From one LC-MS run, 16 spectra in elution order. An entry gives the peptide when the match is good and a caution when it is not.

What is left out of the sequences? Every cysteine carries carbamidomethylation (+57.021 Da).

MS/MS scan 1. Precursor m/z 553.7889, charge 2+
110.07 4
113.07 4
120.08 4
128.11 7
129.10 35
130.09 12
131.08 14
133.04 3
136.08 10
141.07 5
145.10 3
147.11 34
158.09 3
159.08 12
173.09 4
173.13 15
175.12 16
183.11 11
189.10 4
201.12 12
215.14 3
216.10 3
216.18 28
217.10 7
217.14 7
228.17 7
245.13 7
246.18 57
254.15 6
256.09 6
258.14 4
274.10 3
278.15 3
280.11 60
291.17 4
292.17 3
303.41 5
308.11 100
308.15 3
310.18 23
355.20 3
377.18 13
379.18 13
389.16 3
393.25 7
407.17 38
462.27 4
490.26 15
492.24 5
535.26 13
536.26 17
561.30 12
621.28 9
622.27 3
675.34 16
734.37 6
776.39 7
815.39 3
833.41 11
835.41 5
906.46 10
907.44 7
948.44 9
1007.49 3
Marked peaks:
  147.11 y1 +K
  291.17 y3 +SG
  492.24 y5 +SN
  621.28 y6 +E
  734.37 y7 +I
  835.41 y8 +T
  906.46 y9 +A
  1007.49 y10 +T
  201.12 b2 +VT
  129.10 y1-H2O
  130.09 y1-NH3
  183.11 b2-H2O
  254.15 b3-H2O
  355.20 b4-H2O
  173.13 a2
Best match: VTATIESNSGK (prob. 0.99)
Mods: none
Backbone bonds with an ion: 8 of 10
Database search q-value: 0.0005

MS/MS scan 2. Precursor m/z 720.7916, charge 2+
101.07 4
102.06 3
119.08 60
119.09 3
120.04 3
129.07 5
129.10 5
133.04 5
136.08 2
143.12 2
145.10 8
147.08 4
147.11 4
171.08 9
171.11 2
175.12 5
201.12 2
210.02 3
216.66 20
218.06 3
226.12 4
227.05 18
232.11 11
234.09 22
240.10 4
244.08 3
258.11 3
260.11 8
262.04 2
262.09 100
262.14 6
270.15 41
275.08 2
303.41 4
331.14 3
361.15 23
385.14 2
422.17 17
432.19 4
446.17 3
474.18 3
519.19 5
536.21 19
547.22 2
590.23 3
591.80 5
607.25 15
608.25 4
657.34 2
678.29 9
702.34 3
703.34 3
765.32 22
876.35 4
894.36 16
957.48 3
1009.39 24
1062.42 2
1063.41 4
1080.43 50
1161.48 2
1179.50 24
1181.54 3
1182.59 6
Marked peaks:
  147.11 y1 +K
  262.14 y2 +D
  422.17 y3 +C
  536.21 y4 +N
  607.25 y5 +A
  678.29 y6 +A
  765.32 y7 +S
  894.36 y8 +E
  1009.39 y9 +D
  1080.43 y10 +A
  1179.50 y11 +V
  262.09 b2 +TC
  361.15 b3 +V
  432.19 b4 +A
  547.22 b5 +D
  129.10 y1-H2O
  519.19 y4-NH3
  590.23 y5-NH3
  876.35 y8-H2O
  1062.42 y10-H2O
  1063.41 y10-NH3
  1161.48 y11-H2O
  244.08 b2-H2O
  234.09 a2
  143.12 internal VA-CO
  171.11 internal VA
  232.11 internal CV-CO
  260.11 internal CV
  275.08 internal NC
  331.14 internal CVA
  102.06 immonium E
  133.04 immonium C(cam)
Best match: TCVADESAANCDK (prob. 0.99)
Mods: only the fixed ones
Backbone bonds with an ion: 11 of 12
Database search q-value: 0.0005
Taxon: Mus musculus

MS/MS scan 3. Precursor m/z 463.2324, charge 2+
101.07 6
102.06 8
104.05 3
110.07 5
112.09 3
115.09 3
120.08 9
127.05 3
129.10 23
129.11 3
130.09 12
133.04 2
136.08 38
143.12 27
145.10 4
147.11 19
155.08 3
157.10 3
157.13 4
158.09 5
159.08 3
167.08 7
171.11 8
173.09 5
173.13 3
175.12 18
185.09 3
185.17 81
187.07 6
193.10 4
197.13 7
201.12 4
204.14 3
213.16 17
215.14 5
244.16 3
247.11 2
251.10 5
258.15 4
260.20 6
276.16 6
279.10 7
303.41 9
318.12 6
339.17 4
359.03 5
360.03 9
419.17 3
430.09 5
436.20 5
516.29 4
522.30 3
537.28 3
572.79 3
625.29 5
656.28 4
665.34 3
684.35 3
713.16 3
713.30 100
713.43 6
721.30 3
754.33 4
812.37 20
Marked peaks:
  175.12 y1 +R
  436.20 y3 +TC
  656.28 y5 +GY
  713.30 y6 +G
  812.37 y7 +V
  213.16 b2 +IV
  158.09 y1-NH3
  318.12 y2-NH3
  419.17 y3-NH3
  185.17 a2
  129.10 internal VG-CO
  157.10 internal VG
  112.09 immonium R-NH3
  129.11 immonium R
  133.04 immonium C(cam)
  136.08 immonium Y
Best match: IVGGYTCR (prob. 0.95)
Mods: only the fixed ones
Backbone bonds with an ion: 5 of 7
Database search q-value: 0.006

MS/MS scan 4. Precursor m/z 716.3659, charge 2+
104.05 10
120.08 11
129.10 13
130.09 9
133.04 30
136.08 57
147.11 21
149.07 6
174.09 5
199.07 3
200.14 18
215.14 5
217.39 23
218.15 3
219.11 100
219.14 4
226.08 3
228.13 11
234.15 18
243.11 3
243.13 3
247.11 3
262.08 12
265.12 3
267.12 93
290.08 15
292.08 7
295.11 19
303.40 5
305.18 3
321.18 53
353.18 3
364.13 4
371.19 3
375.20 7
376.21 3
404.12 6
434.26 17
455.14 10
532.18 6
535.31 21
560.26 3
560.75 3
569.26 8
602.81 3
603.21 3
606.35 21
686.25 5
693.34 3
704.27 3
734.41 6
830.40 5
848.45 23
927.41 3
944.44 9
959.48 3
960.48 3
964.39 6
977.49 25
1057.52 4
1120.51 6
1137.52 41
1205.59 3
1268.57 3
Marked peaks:
  147.11 y1 +K
  218.15 y2 +A
  305.18 y3 +S
  376.21 y4 +A
  693.34 y7 +SET
  830.40 y8 +H
  944.44 y9 +N
  1057.52 y10 +L
  602.81 y11++ +F
  228.13 b2 +NL
  375.20 b3 +F
  129.10 y1-H2O
  130.09 y1-NH3
  927.41 y9-NH3
  1268.57 b12-NH3
  200.14 a2
  120.08 immonium F
Best match: NLFLNHSETASAK (prob. 0.90)
Mods: none
Backbone bonds with an ion: 9 of 12
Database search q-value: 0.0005
Taxon: Mus musculus
Likely co-fragmented peptide: YMCENQATISSK (2+, m/z 716.32): y2 234.15, b2 295.11, y3 321.18, y4 434.26, b3 455.14, y5 535.31, y6 606.35, y7 734.41, y8 848.45, y9 977.49, y10 1137.52

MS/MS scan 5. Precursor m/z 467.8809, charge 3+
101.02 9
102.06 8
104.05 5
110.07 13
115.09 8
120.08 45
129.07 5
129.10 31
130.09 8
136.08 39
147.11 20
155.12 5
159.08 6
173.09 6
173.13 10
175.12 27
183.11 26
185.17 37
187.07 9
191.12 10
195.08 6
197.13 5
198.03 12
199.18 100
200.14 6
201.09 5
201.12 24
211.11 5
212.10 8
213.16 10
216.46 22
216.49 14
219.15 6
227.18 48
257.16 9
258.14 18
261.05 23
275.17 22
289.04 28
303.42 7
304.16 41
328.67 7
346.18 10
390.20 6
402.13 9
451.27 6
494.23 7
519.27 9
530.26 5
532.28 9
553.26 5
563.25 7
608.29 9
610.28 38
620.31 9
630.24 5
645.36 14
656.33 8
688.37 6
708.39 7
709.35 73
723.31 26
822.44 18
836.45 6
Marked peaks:
  175.12 y1 +R
  519.27 y4 +AIC
  656.33 y5 +H
  328.67 y5++
  494.23 y8++ +AEM
  211.11 b2-H2O
  102.06 a1
  201.12 a2
  104.05 immonium M
  110.07 immonium H
Best match: EVDAAEMHAICR (prob. 0.90)
Mods: only the fixed ones
Backbone bonds with an ion: 4 of 11
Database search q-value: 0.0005
Taxon: Mus musculus

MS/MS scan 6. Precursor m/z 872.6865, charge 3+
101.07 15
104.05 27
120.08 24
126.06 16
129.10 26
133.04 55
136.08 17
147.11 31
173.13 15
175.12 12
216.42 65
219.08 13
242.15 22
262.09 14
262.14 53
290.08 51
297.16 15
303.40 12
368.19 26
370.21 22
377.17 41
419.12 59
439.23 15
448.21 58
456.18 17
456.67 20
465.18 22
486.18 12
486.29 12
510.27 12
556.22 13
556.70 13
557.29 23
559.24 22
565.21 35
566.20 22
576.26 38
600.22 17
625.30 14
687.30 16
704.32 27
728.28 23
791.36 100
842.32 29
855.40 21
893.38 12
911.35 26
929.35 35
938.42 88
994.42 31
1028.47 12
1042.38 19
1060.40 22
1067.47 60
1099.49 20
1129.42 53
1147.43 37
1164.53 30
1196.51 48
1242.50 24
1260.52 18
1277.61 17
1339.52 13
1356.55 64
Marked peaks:
  147.11 y1 +K
  262.14 y2 +D
  377.17 y3 +D
  448.21 y4 +A
  576.26 y5 +Q
  704.32 y6 +Q
  791.36 y7 +S
  938.42 y8 +F
  1067.47 y9 +E
  1196.51 y10 +E
  1356.55 y11 +C
  486.18 b4
  600.22 b5 +N
  728.28 b6 +Q
  842.32 b7 +N
  929.35 b8 +S
  465.18 b8++
  1060.40 b9 +M
  1147.43 b10 +S
  1260.52 b11 +I
  129.10 y1-H2O
  559.24 y5-NH3
  687.30 y6-NH3
  1339.52 y11-NH3
  911.35 b8-H2O
  456.18 b8-H2O++
  456.67 b8-NH3++
  1042.38 b9-H2O
  1129.42 b10-H2O
  565.21 b10-H2O++
  1242.50 b11-H2O
  219.08 internal SM
  262.09 internal TC
  290.08 internal CE
  419.12 internal CEE
  101.07 immonium Q
  104.05 immonium M
  120.08 immonium F
  133.04 immonium C(cam)
Best match: STCHNQNSMSICEEFSQQADDK (prob. 0.99)
Mods: only the fixed ones
Backbone bonds with an ion: 18 of 21
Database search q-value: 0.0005
Taxon: Mus musculus

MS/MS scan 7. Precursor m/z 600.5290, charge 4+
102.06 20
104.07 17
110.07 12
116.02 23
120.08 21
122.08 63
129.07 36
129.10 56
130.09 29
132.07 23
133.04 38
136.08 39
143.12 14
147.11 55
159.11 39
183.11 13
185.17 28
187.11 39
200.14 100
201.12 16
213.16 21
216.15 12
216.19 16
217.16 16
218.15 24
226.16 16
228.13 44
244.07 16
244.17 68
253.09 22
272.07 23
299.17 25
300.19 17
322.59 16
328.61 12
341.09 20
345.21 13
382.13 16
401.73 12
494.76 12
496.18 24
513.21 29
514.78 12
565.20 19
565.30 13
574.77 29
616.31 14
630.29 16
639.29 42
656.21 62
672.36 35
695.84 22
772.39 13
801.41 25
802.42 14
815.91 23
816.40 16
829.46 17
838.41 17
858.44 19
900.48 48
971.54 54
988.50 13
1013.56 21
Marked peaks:
  147.11 y1 +K
  244.17 y2 +P
  345.21 y3 +T
  514.78 y9++
  565.30 y10++ +T
  772.39 y14++
  815.91 y15++ +S
  253.09 b2 +DH
  382.13 b3 +E
  496.18 b4 +N
  656.21 b5 +C
  328.61 b5++
  129.10 y1-H2O
  130.09 y1-NH3
  226.16 y2-H2O
  102.06 immonium E
  110.07 immonium H
  133.04 immonium C(cam)
  136.08 immonium Y
Best match: DHENCISGEDITHNGIVYTPK (prob. 0.99)
Mods: only the fixed ones
Backbone bonds with an ion: 11 of 20
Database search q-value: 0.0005
Taxon: Mus musculus

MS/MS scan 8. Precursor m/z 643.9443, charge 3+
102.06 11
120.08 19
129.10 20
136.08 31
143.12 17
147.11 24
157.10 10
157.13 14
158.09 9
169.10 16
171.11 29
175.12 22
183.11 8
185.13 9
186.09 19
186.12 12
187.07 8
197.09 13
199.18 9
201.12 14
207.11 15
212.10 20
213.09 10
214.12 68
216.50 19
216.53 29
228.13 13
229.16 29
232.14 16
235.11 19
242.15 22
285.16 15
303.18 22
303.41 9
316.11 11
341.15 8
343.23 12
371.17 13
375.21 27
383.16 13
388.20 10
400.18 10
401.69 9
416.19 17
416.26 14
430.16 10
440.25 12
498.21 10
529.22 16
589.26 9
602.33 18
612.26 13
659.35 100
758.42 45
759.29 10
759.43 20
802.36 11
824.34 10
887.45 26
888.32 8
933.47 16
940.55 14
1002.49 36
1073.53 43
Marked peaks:
  175.12 y1 +R
  498.21 y3 +YC
  612.26 y4 +N
  759.29 y5 +M(+15.99)
  589.26 b5
  158.09 y1-NH3
  824.34 y6-CH4SO
  171.11 a2
  102.06 immonium E
  120.08 immonium F
  136.08 immonium Y
Best match: TPENFPDAGLEM(+15.99)NYCR (prob. 0.90)
Mods: oxidation on M12
Backbone bonds with an ion: 5 of 15
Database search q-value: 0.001
Taxon: Mus musculus
Likely co-fragmented peptide: VNADEVGGEALGR (2+, m/z 643.82): b2 214.12, y2 232.14, b3 285.16, b4 400.18, y4 416.26, b5 529.22, y6 602.33, y7 659.35, y8 758.42, y9 887.45, y10 1002.49, y11 1073.53

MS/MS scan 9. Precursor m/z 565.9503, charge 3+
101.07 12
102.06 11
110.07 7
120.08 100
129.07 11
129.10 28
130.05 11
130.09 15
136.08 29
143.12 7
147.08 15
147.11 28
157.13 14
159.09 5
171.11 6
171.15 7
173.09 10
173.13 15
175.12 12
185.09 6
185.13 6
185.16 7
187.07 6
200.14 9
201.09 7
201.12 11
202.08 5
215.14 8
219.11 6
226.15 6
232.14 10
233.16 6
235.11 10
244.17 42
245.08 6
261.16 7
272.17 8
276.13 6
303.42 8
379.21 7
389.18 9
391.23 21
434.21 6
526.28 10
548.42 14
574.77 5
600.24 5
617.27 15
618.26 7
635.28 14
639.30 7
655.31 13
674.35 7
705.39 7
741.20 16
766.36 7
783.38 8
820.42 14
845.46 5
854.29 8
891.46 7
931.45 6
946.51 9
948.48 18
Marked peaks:
  147.11 y1 +K
  244.17 y2 +P
  391.23 y3 +F
  705.39 y6 +NSI
  820.42 y7 +D
  891.46 y8 +A
  948.48 y9 +G
  434.21 b4
  635.28 b6 +SN
  129.10 y1-H2O
  130.09 y1-NH3
  226.15 y2-H2O
  931.45 y9-NH3
  617.27 b6-H2O
  101.07 a1
  129.07 internal GA
  143.12 internal LG-CO
  171.11 internal LG
  173.13 internal SI-CO
  187.07 internal AD
  201.12 internal SI
  202.08 internal SN
  235.11 internal FS
  120.08 immonium F
Best match: QTGFSNLGADNSIFPK (prob. 0.99)
Mods: none
Backbone bonds with an ion: 9 of 15
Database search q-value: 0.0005
Taxon: Mus musculus

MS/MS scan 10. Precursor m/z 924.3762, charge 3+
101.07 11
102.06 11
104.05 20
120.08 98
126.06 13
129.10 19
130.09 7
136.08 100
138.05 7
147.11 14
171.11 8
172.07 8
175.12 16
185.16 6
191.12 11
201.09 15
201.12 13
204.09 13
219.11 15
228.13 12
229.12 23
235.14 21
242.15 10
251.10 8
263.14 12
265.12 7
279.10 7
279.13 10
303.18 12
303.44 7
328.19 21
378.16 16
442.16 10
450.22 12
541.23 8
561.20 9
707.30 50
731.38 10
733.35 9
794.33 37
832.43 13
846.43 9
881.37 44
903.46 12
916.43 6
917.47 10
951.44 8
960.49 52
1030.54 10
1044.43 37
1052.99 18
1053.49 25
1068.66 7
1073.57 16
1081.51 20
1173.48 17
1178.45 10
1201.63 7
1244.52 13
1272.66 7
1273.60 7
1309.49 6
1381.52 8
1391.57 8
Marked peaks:
  147.11 y1 +K
  450.22 y4 +STD
  707.30 y6 +PC
  794.33 y7 +S
  881.37 y8 +S
  1044.43 y9 +Y
  1173.48 y10 +E
  1244.52 y11 +A
  1391.57 y12 +F
  263.14 b2 +VY
  378.16 b3 +D
  541.23 b4 +Y
  1178.45 b9
  1309.49 b10 +M
  129.10 y1-H2O
  130.09 y1-NH3
  235.14 a2
  191.12 internal AF-CO
  201.09 internal AE
  219.11 internal AF
  251.10 internal YS
  279.10 internal YD
  442.16 internal YDY
  561.20 internal PCSTD
  102.06 immonium E
  104.05 immonium M
  120.08 immonium F
  136.08 immonium Y
Best match: VYDYYETDEMAFAEYSSPCSTDK (prob. 0.99)
Mods: only the fixed ones
Backbone bonds with an ion: 14 of 22
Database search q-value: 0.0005
Taxon: Mus musculus

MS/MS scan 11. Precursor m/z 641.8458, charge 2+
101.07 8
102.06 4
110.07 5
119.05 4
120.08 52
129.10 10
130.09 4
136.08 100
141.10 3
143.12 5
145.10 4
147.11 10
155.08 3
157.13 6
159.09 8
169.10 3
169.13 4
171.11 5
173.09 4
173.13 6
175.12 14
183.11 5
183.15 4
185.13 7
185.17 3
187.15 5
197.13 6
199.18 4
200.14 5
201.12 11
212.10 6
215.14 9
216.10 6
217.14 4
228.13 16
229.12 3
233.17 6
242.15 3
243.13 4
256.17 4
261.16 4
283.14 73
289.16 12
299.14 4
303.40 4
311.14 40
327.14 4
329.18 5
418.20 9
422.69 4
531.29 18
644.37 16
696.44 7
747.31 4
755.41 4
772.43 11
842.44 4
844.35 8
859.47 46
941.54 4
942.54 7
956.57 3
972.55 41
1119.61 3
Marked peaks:
  175.12 y1 +R
  289.16 y2 +N
  418.20 y3 +E
  531.29 y4 +I
  644.37 y5 +I
  772.43 y6 +Q
  859.47 y7 +S
  972.55 y8 +L
  1119.61 y9 +F
  311.14 b2 +YF
  755.41 y6-NH3
  842.44 y7-NH3
  283.14 a2
  173.13 internal LS-CO
  183.11 internal LS-H2O
  201.12 internal LS
  215.14 internal IE-CO
  216.10 internal SQ
  233.17 internal FL-CO
  242.15 internal QI
  243.13 internal IE
  261.16 internal FL
  329.18 internal LSQ
  101.07 immonium Q
  102.06 immonium E
  120.08 immonium F
  136.08 immonium Y
Best match: YFLSQIIENR (prob. 0.99)
Mods: none
Backbone bonds with an ion: 9 of 9
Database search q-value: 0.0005

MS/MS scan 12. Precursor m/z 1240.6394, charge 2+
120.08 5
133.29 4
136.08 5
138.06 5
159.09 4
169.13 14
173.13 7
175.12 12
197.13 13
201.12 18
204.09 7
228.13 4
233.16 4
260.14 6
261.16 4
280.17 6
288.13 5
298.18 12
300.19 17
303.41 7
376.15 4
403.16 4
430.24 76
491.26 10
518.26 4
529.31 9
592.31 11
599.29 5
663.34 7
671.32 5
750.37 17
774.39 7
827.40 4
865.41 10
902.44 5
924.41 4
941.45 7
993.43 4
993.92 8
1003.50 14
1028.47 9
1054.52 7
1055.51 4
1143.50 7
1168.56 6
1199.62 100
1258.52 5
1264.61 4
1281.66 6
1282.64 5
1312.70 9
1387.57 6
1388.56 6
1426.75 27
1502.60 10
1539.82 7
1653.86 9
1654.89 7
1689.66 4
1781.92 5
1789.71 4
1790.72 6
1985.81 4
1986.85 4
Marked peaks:
  175.12 y1 +R
  430.24 y4 +PSA
  529.31 y5 +V
  774.39 y7 +NM
  902.44 y8 +Q
  1003.50 y9 +T
  1199.62 y11 +PV
  1312.70 y12 +I
  1426.75 y13 +N
  1539.82 y14 +I
  1653.86 y15 +N
  1781.92 y16 +Q
  261.16 b2 +LF
  827.40 b7
  941.45 b8 +N
  1054.52 b9 +I
  1168.56 b10 +N
  1281.66 b11 +I
  518.26 b5-H2O
  924.41 b8-NH3
  1264.61 b11-NH3
  233.16 a2
  169.13 internal PV-CO
  173.13 internal VT-CO
  197.13 internal PV
  201.12 internal VT
  228.13 internal NI
  280.17 internal PVT-H2O
  298.18 internal PVT
  671.32 internal PVTQNM
  120.08 immonium F
  136.08 immonium Y
Best match: LFSSTYQNINIPVTQNMVPSAR (prob. 0.99)
Mods: none
Backbone bonds with an ion: 13 of 21
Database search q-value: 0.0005

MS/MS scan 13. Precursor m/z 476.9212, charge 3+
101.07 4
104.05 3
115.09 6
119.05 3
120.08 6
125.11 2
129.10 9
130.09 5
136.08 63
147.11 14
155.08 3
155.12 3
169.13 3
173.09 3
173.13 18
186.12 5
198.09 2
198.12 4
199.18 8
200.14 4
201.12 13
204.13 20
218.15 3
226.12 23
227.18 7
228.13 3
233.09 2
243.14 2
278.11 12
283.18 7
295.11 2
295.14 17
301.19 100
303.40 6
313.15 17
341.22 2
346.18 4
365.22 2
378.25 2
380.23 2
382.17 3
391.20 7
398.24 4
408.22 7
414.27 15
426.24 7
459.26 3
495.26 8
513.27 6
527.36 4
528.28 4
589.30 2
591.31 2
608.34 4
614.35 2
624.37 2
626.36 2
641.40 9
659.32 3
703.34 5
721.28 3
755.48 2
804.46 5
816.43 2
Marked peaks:
  147.11 y1 +K
  218.15 y2 +A
  365.22 y3 +F
  528.28 y4 +Y
  659.32 y5 +M
  227.18 b2 +IL
  129.10 y1-H2O
  130.09 y1-NH3
  200.14 y2-H2O
  201.12 y2-NH3
  199.18 a2
  382.17 internal YFA
  104.05 immonium M
  120.08 immonium F
  136.08 immonium Y
Best match: ILLEETAMYFAK (prob. 0.99)
Mods: none
Backbone bonds with an ion: 6 of 11
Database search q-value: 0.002
Likely co-fragmented peptide: LSPQSIYNLLPGK (3+, m/z 477.27): y2 204.13, y3 301.19, y4 414.27, b4 426.24, b5 513.27, y5 527.36, y6 641.40, y7 804.46

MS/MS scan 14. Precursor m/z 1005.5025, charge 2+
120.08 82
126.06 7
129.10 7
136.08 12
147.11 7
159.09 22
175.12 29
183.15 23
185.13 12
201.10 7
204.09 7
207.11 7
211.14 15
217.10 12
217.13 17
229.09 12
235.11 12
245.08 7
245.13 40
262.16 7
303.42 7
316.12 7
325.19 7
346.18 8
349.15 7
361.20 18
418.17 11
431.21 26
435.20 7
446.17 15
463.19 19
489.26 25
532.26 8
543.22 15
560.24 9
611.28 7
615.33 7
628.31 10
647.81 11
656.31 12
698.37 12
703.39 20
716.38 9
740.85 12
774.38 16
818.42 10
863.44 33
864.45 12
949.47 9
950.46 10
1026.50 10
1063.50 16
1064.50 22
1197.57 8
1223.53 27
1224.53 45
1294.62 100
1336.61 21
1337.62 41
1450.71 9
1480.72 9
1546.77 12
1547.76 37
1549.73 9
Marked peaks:
  175.12 y1 +R
  863.44 y7
  1026.50 y8 +Y
  1197.57 y10 +GN
  1294.62 y11 +P
  647.81 y11++
  1480.72 y12 +W
  740.85 y12++
  185.13 b2 +IA
  716.38 b6
  435.20 y3-NH3
  698.37 b6-H2O
  316.12 internal NSN
  325.19 internal PLN
  346.18 internal TPF
  431.21 internal PFW
  532.26 internal TPFW
  120.08 immonium F
  136.08 immonium Y
  159.09 immonium W
Best match: IATPFWPGNYPLNSNYR (prob. 0.90)
Mods: none
Backbone bonds with an ion: 7 of 16
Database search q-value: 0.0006
Taxon: Mus musculus
Likely co-fragmented peptide: FSNNPILCNMDTIQWR (2+, m/z 1004.98): b2 235.11, b3 349.15, y2 361.20, b4 463.19, y3 489.26, y5 703.39, y6 818.42, y8 1063.50, y9 1223.53, y10 1336.61

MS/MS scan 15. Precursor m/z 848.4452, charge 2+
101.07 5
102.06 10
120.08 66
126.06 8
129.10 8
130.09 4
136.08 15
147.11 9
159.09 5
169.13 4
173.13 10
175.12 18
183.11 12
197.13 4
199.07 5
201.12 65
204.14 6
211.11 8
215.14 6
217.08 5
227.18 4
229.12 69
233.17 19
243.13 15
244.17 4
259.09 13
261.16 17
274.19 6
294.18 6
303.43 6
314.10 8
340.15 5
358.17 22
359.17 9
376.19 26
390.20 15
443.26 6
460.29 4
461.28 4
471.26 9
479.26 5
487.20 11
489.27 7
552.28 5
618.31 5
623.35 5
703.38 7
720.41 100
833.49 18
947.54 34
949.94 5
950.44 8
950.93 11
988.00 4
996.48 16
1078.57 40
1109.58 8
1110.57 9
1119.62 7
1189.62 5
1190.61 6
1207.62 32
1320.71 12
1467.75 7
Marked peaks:
  175.12 y1 +R
  274.19 y2 +V
  460.29 y4 +SV
  623.35 y5 +Y
  720.41 y6 +P
  833.49 y7 +I
  947.54 y8 +N
  1078.57 y9 +M
  1207.62 y10 +E
  1320.71 y11 +L
  229.12 b2 +EV
  376.19 b3 +F
  489.27 b4 +L
  618.31 b5 +E
  443.26 y4-NH3
  703.38 y6-NH3
  1189.62 y10-H2O
  211.11 b2-H2O
  471.26 b4-H2O
  102.06 a1
  201.12 a2
  461.28 a4
  215.14 internal LE-CO
  233.17 internal FL-CO
  243.13 internal LE
  261.16 internal FL
  390.20 internal FLE
  120.08 immonium F
  136.08 immonium Y
Best match: EVFLEMNIPYSVVR (prob. 0.99)
Mods: none
Backbone bonds with an ion: 11 of 13
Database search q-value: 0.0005
Taxon: Mus musculus

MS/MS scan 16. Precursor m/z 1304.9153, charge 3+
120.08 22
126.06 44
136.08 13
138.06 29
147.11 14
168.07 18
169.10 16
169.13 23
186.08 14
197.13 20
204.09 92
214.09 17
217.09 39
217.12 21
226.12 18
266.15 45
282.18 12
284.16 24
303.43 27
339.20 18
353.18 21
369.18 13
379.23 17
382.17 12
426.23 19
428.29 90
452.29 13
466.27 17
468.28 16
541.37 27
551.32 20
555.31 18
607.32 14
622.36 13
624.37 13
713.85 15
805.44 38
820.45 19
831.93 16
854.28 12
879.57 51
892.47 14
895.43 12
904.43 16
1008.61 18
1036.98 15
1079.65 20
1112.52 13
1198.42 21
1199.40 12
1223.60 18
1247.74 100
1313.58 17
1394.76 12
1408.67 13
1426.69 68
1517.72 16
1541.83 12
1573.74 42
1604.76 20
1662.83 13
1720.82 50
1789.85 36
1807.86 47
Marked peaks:
  147.11 y1 +K
  428.29 y4 +PAI
  541.37 y5 +L
  879.57 y8 +PLQ
  1008.61 y9 +E
  1079.65 y10 +A
  1247.74 y12 +PA
  624.37 y12++
  1394.76 y13 +M(+15.99)
  1541.83 y14 +F
  1408.67 y24++
  854.28 b6
  1198.42 b9 +ENT
  282.18 internal LPA
  339.20 internal PLQ
  369.18 internal PAAE
  452.29 internal PLQL
  120.08 immonium F
  136.08 immonium Y
Best match: FEECCQENTPMNIFM(+15.99)CTYFM(+15.99)PAAEPLQLPAIK (prob. 0.55); FEECCQENTPM(+15.99)NIFMCTYFM(+15.99)PAAEPLQLPAIK (prob. 0.30)
Taxon: Mus musculus

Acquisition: Species listed for the study: Homo sapiens and Mus musculus. The digestion used trypsin. Fragmentation used: HCD.